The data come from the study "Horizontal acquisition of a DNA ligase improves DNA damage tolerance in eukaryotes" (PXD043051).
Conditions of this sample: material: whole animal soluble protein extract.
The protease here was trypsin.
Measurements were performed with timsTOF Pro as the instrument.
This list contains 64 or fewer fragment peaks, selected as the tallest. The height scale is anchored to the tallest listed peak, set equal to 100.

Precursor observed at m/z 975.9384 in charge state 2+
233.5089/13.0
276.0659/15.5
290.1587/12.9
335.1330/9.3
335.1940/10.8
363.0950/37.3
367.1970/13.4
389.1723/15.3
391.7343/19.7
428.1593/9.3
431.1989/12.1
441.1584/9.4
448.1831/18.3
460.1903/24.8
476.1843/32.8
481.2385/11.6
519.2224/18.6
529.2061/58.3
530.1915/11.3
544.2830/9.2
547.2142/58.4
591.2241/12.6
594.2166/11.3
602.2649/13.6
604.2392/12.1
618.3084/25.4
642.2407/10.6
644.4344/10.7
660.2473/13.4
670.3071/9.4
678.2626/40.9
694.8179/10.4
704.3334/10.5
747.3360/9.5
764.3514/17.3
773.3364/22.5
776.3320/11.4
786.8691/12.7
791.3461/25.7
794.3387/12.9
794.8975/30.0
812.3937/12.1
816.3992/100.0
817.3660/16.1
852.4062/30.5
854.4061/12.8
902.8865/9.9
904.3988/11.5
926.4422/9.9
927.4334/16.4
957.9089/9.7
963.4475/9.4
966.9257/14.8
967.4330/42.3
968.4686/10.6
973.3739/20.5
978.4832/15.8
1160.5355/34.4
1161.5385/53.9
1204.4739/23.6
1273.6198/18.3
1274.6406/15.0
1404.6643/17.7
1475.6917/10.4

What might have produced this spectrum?
SC(+57.02)DLAMLSEQPTHNGYK
Posterior probability: 0.99

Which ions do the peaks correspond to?
367.1970 is y3 | 481.2385 is y4 | 618.3084 is y5 | 816.3992 is y7 | 1160.5355 is y10 | 1273.6198 is y11 | 1404.6643 is y12 | 1475.6917 is y13 | 794.8975 is y14++ | 852.4062 is y15++ | 363.0950 is b3 | 476.1843 is b4 | 547.2142 is b5 | 678.2626 is b6 | 791.3461 is b7 | 902.8865 is b16++ | 926.4422 is y8-H2O | 927.4334 is y8-NH3 | 529.2061 is b5-H2O | 660.2473 is b6-H2O | 773.3364 is b7-H2O | 519.2224 is a5 | 966.9257 is precursor-H2O++ | 967.4330 is precursor-NH3++ | 276.0659 is int. C(+57.02)D | 335.1330 is int. NGY | 431.1989 is int. DLAM | 460.1903 is int. C(+57.02)DLA

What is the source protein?
mannosyl-oligosaccharide 1,3-1,6-alpha-mannosidase (XAT740_LOCUS19072, A0A814Q6G6, Adineta ricciae), residues 373 to 389 (not unique: other genes encoding it, 2).

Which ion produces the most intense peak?
m/z 816.3992 is assigned as y7, that is, the last 7 residues (PTHNGYK), charge 1+.

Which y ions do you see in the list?
y3, y4, y5, y7, y10, y11, y12, y13, y14 and y15.